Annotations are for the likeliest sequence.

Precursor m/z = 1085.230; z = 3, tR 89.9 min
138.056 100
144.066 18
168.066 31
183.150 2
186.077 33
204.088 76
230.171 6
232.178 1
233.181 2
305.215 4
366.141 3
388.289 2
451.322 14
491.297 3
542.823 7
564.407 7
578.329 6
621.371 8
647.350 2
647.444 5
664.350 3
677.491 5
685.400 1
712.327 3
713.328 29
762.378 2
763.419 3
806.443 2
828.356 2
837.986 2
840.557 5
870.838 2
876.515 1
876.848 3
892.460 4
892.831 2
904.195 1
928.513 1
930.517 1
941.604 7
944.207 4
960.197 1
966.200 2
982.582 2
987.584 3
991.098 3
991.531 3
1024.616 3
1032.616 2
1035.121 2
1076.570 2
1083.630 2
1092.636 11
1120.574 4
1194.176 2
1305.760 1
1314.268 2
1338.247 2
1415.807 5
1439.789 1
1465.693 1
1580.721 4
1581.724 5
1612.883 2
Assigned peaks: 451.322 -> y1 | 542.823 -> y7++ | 647.444 -> y3 | 1581.724 -> b11 isotope | 892.460 -> b5 | 1580.721 -> b11 | 305.215 -> whole tag | 1120.574 -> b7 | 987.584 -> y6 | 664.350 -> b3 | 991.531 -> b6 | 763.419 -> b4 | 1465.693 -> b10
Sequence: (tmtpro)-TEEVEVESEEDPILEHPPENPVK(tmtpro)
Probability correct: 90%
Elemental formula: C130[13C]14H227N29[15N]4O51
Theoretical neutral mass: 3252.6535 Da
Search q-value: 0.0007
Protein's organism: Mus musculus
Residues whose order the peaks leave open: T1-E3, S8-E10, P12-H16, P18-N20, P21-V22

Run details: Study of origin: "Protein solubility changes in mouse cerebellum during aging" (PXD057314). The sample originates from Mus musculus. The sample was digested using trypsin. The instrument was Orbitrap Exploris 480, and the fragmentation method was HCD.